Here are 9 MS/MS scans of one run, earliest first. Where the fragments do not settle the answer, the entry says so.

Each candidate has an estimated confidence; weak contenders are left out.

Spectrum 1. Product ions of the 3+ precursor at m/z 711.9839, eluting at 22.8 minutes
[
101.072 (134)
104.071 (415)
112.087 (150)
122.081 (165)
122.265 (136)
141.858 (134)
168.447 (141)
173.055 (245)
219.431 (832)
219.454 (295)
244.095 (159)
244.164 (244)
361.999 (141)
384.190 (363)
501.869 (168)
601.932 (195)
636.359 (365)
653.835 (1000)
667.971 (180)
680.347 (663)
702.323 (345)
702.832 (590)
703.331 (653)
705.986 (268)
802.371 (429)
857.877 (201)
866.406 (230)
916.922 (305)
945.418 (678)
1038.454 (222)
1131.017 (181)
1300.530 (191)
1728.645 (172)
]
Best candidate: DGAGTQGGEESQSRREDEPK as its M+1 isotope
Match confidence: fairly confident, 90%
Next best: n/a
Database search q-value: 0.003 | Observed mass: 2132.930 Da (M+1 peak) | Residues whose order the peaks leave open: D1-G2, G7-E18, P19-K20
Marked peaks: {"imm(Q)": 101.072, "imm(R-NH3)": 112.087, "b_2": 173.055, "b_3": 244.095, "y_2": 244.164, "prec-NH3 3+": 705.986, "y_14 2+": 802.371, "y_15-NH3 2+": 857.877, "y_15 2+": 866.406, "y_16 2+": 916.922, "y_17 2+": 945.418}

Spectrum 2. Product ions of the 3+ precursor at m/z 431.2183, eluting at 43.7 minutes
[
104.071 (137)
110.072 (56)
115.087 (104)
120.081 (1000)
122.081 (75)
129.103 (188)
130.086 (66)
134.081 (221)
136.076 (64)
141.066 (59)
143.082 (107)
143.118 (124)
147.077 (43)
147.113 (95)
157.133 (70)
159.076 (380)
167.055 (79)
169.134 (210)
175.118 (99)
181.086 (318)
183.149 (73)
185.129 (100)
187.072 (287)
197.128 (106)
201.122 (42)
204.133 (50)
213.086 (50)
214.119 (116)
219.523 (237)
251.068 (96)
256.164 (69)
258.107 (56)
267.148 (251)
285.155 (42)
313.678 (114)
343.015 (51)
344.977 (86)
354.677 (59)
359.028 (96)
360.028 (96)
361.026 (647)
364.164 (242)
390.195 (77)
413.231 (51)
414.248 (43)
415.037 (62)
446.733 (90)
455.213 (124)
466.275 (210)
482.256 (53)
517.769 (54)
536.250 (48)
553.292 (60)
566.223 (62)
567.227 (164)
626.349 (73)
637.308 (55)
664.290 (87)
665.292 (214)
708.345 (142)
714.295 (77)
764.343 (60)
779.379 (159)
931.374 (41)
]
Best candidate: DAAAALAAM[Dioxidation]NGRK
Match confidence: fairly confident, 85%
Next best: another sequence or form, doubtful, 15%
Precursor error: -1.5 ppm | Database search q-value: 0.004 | Observed mass: 1290.633 Da | Residues whose order the peaks leave open: D1-A2, M9-R12
Marked peaks: {"y_1-H2O": 129.103, "y_1-NH3": 130.086, "y_1": 147.113, "a_2": 159.076, "b_2": 187.072, "b_3": 258.107, "y_6 2+": 354.677, "y_7 2+": 390.195, "y_8 2+": 446.733, "y_9 2+": 482.256, "y_10 2+": 517.769, "y_11 2+": 553.292, "y_5": 637.308, "y_6": 708.345, "y_7": 779.379}

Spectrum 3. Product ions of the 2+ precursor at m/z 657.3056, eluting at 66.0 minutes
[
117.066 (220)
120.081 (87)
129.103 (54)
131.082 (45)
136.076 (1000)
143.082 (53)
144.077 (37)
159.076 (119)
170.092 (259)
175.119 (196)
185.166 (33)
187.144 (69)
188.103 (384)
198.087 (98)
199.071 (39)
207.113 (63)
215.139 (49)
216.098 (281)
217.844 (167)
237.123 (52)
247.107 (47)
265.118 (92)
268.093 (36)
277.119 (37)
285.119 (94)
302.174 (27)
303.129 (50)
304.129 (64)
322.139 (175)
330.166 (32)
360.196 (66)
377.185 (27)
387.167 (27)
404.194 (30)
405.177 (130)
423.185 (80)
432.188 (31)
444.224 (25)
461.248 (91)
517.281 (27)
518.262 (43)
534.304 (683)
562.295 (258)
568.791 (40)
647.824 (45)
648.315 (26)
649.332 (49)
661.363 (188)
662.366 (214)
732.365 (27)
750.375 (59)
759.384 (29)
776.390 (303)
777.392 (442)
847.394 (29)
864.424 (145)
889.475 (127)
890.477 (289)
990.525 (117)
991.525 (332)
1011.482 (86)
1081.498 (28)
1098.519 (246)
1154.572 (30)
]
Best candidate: [Carbamidomethyl]-SASFNTDPYVR
Match confidence: doubtful, 35%
Next best: another sequence or form, leaning, 65%
Observed mass: 1312.597 Da
Marked peaks: {"a_1": 117.066, "imm(F)": 120.081, "internal-AS-CO": 131.082, "imm(Y)": 136.076, "internal-AS": 159.076, "y_1": 175.119, "a_2": 188.103, "b_2-H2O": 198.087, "b_2": 216.098, "b_3-H2O": 285.119, "b_3": 303.129, "b_4-H2O": 432.188, "y_4-NH3": 517.281, "y_4": 534.304, "y_5": 649.332, "y_6-H2O": 732.365, "y_6": 750.375, "y_7-NH3": 847.394, "y_7": 864.424, "y_8": 1011.482, "y_9-NH3": 1081.498, "y_9": 1098.519}

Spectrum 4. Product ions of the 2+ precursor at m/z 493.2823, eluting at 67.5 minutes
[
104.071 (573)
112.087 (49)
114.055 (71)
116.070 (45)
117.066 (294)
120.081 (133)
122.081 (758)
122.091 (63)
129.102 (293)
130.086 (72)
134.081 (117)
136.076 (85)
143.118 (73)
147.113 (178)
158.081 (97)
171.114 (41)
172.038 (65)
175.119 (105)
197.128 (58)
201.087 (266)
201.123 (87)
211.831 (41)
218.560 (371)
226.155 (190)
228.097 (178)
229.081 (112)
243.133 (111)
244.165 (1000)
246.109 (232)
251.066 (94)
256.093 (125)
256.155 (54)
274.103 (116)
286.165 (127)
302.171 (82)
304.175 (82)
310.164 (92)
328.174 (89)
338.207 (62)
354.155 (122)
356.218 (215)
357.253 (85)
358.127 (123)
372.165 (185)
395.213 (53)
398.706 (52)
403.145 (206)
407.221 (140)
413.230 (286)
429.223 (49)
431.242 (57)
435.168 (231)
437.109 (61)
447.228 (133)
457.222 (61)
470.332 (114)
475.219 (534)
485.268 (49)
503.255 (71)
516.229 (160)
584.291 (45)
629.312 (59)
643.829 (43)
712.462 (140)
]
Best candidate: [Carbamidomethyl]-SEEILIPK
Match confidence: leaning, 70%
Next best: another sequence or form, doubtful, 30%
Observed mass: 984.550 Da
Marked peaks: {"a_1": 117.066, "y_1-H2O": 129.102, "y_1-NH3": 130.086, "y_1": 147.113, "y_2-H2O": 226.155, "y_2": 244.165, "a_2": 246.109, "b_2-H2O": 256.093, "b_2": 274.103, "internal-EIL-H2O": 338.207, "internal-EIL": 356.218, "y_3": 357.253, "b_3": 403.145, "y_4": 470.332, "b_4": 516.229, "b_5": 629.312, "y_6": 712.462}

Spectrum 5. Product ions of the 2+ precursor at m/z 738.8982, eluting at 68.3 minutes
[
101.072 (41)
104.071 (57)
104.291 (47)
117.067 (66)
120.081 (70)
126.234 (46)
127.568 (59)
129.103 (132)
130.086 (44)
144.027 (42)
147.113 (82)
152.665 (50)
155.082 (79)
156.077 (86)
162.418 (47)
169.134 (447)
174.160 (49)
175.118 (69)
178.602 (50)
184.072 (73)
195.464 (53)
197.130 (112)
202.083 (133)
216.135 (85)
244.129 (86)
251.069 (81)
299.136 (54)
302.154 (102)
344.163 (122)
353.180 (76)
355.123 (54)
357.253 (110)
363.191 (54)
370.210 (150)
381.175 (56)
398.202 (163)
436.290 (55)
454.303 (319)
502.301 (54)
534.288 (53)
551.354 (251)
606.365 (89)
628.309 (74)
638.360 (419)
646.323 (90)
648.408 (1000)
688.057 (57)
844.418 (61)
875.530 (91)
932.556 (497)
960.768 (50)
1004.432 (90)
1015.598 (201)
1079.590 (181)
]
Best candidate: [Carbamidomethyl]-SGPVM[Oxidation]GGGLPPPPIK
Match confidence: leaning, 70%
Next best: another sequence or form, doubtful, 30%
Observed mass: 1475.782 Da
Marked peaks: {"a_1": 117.067, "y_1-H2O": 129.103, "y_1-NH3": 130.086, "y_1": 147.113, "internal-GP": 155.082, "internal-PV-CO": 169.134, "b_2-H2O": 184.072, "internal-PV": 197.130, "b_2": 202.083, "b_3": 299.136, "internal-PVM[Oxidation]": 344.163, "y_3": 357.253, "a_4": 370.210, "b_4": 398.202, "y_4-H2O": 436.290, "y_4": 454.303, "internal-PPPPI": 502.301, "y_5": 551.354, "y_13-CH4SO 2+": 606.365, "y_13 2+": 638.360, "y_6": 648.408, "y_9": 875.530, "y_10": 932.556, "y_11-CH4SO": 1015.598, "y_11": 1079.590}

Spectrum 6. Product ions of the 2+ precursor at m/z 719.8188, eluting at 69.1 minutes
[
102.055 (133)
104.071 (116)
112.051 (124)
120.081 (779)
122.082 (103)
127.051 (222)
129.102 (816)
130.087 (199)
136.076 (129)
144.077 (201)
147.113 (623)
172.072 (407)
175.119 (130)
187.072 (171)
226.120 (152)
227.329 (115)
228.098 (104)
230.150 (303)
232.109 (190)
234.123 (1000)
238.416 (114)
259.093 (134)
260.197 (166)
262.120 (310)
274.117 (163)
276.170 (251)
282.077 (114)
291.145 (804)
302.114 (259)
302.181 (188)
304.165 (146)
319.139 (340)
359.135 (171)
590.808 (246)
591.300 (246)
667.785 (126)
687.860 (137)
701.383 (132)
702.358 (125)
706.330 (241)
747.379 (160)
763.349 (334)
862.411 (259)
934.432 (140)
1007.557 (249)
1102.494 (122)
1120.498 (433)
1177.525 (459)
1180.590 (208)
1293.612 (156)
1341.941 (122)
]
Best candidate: NFGE[Carbamidomethyl]EVDDESLK
Match confidence: tentative, 40%
Next best: NFGEEVD[Carbamidomethyl]DESLK, doubtful, 25%; [Carbamidomethyl]-NFGEEVDDESLK, doubtful, 5%; another sequence or form, doubtful, 30%
Observed mass: 1437.623 Da
Marked peaks for the leading candidate: {"imm(E)": 102.055, "imm(F)": 120.081, "y_1-H2O": 129.102, "y_1-NH3": 130.087, "y_1": 147.113, "a_2": 234.123, "y_2": 260.197, "b_2": 262.120, "a_3": 291.145, "b_3-NH3": 302.114, "b_3": 319.139, "y_5": 591.300, "y_6": 706.330, "y_8": 934.432, "y_9-H2O": 1102.494, "y_9": 1120.498, "y_10": 1177.525}

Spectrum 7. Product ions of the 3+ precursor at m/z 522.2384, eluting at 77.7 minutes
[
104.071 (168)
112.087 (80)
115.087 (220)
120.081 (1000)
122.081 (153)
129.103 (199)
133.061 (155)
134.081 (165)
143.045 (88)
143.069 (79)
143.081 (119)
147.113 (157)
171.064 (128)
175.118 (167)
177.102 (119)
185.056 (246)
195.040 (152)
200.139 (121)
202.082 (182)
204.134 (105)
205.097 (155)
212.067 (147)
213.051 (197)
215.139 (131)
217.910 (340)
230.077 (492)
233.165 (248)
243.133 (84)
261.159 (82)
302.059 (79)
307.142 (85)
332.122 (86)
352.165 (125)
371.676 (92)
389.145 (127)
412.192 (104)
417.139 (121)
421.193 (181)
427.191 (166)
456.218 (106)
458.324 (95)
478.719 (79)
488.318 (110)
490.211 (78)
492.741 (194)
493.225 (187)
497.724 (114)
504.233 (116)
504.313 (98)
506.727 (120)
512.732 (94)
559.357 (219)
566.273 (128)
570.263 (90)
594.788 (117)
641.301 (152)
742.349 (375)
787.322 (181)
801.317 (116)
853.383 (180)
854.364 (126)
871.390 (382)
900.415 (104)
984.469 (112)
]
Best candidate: DNFGFIETANH[Carbamidomethyl]DK
Match confidence: leaning, 65%
Next best: DNFGFIETANHD[Carbamidomethyl]K, doubtful, 10%; another sequence or form, doubtful, 25%
Observed mass: 1563.693 Da
Marked peaks for the leading candidate: {"imm(F)": 120.081, "y_1-H2O": 129.103, "y_1": 147.113, "internal-FG-CO": 177.102, "a_2": 202.082, "internal-FG": 205.097, "b_2-H2O": 212.067, "b_2-NH3": 213.051, "internal-IE-CO": 215.139, "b_2": 230.077, "internal-FI-CO": 233.165, "internal-IE": 243.133, "internal-FI": 261.159, "internal-FGF": 352.165, "y_6 2+": 371.676, "b_4-NH3": 417.139, "y_7-H2O 2+": 427.191, "y_3": 456.218, "y_8 2+": 492.741, "y_9 2+": 566.273, "y_4": 570.263, "y_10 2+": 594.788, "y_5": 641.301, "y_6": 742.349, "y_7-H2O": 853.383, "y_7-NH3": 854.364, "y_7": 871.390, "y_8": 984.469}

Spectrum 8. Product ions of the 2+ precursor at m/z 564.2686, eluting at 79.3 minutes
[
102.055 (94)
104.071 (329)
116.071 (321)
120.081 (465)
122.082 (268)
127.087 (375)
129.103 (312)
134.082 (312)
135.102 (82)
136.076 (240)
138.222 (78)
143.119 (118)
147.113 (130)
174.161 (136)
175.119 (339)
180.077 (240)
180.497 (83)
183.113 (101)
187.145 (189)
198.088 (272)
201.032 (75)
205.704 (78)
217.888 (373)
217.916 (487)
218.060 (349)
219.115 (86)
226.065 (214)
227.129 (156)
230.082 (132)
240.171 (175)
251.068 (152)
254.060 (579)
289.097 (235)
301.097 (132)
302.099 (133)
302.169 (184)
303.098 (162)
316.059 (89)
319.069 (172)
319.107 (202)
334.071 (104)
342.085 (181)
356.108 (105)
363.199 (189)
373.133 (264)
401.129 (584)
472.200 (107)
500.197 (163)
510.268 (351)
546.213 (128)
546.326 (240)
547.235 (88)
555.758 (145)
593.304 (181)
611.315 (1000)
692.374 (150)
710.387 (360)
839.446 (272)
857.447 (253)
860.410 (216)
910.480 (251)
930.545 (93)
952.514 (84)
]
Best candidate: not identified
Observed mass: 1126.523 Da

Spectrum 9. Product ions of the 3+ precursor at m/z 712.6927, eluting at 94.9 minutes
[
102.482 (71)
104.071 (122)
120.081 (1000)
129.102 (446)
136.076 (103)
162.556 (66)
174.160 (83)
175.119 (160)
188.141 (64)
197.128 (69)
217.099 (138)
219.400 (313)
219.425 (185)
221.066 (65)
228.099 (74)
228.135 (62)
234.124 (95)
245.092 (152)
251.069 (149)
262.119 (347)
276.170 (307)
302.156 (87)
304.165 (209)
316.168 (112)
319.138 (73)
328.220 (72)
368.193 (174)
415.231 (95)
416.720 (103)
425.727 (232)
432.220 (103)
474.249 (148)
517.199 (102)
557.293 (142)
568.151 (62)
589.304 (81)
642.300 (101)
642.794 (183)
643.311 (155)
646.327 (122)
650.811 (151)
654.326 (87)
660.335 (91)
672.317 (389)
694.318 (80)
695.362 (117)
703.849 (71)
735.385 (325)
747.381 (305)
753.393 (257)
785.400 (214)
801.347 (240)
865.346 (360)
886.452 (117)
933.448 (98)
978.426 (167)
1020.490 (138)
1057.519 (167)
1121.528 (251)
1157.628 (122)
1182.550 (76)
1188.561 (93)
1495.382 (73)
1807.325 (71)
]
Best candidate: VPFAPGPSPPPLLGNM[Oxidation]DQER as its M+1 isotope
Match confidence: confident, 99%
Next best: n/a
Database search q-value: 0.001 | Observed mass: 2135.056 Da (M+1 peak) | Residues whose order the peaks leave open: V1-P2, F3-A4, P5-S8, P11-L12, G14-D17
Marked peaks: {"imm(F)": 120.081, "y_1": 175.119, "b_2": 197.128, "y_2": 304.165, "b_4": 415.231, "y_3": 432.220, "y_11 2+": 643.311, "b_8-H2O": 735.385, "b_8": 753.393, "y_7-CH4SO": 801.347, "y_7": 865.346, "y_8": 978.426, "b_12": 1157.628, "y_10": 1188.561}

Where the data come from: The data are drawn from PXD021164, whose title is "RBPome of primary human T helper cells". Sample source (organism): Homo sapiens. The study maps RNA-binding proteins (the RBPome) of primary T helper cells by UV crosslinking followed by oligo-dT RNA interactome capture and orthogonal organic phase separation. This human RNA interactome capture subset compares UV-crosslinked with non-crosslinked CD4+ T cell blasts cultured under TH0 conditions from separate donors, plus one induced regulatory T cell sample. Conditions of this sample: material: induced regulatory CD4+ T cells; treatment: UV crosslinking; extract: oligo-dT RNA interactome capture eluate, RNase treated. Enzyme used for proteolysis: trypsin. MS2 spectra: HCD, acquired on Q Exactive HF.